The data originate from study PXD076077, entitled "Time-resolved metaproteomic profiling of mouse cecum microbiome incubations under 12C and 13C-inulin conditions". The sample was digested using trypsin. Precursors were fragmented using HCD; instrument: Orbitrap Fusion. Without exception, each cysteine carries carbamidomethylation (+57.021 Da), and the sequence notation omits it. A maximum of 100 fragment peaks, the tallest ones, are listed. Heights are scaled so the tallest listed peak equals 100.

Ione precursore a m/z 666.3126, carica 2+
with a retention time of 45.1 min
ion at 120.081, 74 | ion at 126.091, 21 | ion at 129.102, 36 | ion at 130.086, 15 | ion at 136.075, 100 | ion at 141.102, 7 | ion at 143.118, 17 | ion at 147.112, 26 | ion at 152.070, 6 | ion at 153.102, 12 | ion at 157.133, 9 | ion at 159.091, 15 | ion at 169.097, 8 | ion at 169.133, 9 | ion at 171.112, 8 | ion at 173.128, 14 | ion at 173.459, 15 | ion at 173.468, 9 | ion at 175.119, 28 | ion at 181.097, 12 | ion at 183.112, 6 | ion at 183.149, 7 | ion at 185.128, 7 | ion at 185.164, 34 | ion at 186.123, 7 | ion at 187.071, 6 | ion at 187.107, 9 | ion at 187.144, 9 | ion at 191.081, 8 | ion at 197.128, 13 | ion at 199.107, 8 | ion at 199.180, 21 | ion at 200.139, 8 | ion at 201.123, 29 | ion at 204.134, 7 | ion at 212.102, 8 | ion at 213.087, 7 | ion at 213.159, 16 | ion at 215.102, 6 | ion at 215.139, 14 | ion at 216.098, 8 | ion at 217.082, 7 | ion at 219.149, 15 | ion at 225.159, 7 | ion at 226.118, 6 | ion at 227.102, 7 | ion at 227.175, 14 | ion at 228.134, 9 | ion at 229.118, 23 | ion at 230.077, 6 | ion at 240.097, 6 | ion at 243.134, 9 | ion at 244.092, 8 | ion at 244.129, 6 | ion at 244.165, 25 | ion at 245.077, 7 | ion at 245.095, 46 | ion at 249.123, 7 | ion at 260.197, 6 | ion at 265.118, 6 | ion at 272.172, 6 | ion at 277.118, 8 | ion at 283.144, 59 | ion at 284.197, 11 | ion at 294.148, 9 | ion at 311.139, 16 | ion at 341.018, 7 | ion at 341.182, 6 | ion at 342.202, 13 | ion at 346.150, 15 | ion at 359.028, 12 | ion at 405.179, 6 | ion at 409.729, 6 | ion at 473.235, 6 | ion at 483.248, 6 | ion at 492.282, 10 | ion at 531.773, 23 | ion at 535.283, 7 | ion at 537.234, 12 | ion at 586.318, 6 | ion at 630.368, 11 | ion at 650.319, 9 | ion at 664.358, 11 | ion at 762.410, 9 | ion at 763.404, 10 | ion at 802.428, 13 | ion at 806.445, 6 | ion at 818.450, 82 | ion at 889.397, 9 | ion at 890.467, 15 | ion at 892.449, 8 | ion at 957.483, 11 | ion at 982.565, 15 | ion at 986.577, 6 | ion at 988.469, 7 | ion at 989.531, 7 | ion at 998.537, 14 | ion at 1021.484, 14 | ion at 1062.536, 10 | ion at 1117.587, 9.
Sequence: YFEELIDQM[Oxidation]K
Certainty: 0.99
Elemental formula: C60H90N12O20S
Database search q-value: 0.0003
Neutral mass: 1330.611 Da
Order taken from the database: Y1-F2, D7-Q8
Marked peaks:
| m/z | ion |
|---|---|
| 120.081 | imm(F) |
| 129.102 | y1-H2O+ |
| 130.086 | y1-NH3+ |
| 136.075 | imm(Y) |
| 147.112 | y1+ |
| 277.118 | y2-NH3+ |
| 283.144 | a2+ |
| 294.148 | y2+ |
| 311.139 | b2+ |
| 342.202 | int(LID) |
| 405.179 | y3-NH3+ |
| 473.235 | y4-CH4SO+ |
| 537.234 | y4+ |
| 586.318 | y5-CH4SO+ |
| 650.319 | y5+ |
| 763.404 | y6+ |
| 892.449 | y7+ |
| 957.483 | y8-CH4SO+ |
| 1021.484 | y8+ |